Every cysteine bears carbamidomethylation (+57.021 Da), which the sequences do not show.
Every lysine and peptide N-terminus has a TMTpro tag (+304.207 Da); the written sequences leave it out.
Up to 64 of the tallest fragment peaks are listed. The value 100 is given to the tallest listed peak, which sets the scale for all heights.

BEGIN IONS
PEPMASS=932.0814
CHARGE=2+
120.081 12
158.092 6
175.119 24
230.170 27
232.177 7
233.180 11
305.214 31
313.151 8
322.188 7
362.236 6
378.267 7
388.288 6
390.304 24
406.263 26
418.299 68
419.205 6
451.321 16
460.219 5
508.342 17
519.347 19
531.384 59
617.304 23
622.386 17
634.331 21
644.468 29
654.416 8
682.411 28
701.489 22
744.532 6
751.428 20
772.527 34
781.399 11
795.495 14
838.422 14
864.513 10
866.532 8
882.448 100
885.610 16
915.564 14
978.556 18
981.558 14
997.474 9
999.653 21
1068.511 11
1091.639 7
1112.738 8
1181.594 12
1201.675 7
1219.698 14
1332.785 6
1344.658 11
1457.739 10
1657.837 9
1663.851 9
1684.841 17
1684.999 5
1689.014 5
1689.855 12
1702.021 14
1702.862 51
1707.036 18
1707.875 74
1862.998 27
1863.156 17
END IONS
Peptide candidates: {"LLIGAINIENGK": "99%"}
Mods: only the fixed ones
Elemental formula: C72[13C]14H149N17[15N]4O23
Mass error: -0.2 ppm
Explained intensity: 39%
Bonds covered: 11 of 11
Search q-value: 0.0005
Source protein: Aconitate hydratase, mitochondrial (ACO2, Q99798)
Residues: 617-628
Protein's organism: Homo sapiens
Neutral mass: 1862.148 Da
Peptide ends: one end was not made by the enzyme
Ions assigned: {"cleaved tag": 305.214, "a1": 390.304, "b1": 418.299, "y1": 451.321, "y2": 508.342, "b2": 531.384, "y3": 622.386, "b3": 644.468, "b4": 701.489, "a5": 744.532, "y4": 751.428, "b5": 772.527, "y5": 864.513, "b6": 885.610, "y6": 978.556, "b7": 999.653, "y7": 1091.639, "b8": 1112.738, "y9": 1219.698, "y10": 1332.785, "prec": 1863.156}

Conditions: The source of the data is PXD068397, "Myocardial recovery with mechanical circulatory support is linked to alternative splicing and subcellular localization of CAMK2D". Sample: Homo sapiens. The enzyme used for digestion was trypsin. Recorded on Q Exactive HF-X. Note that fragments of known charge are reported as if singly charged.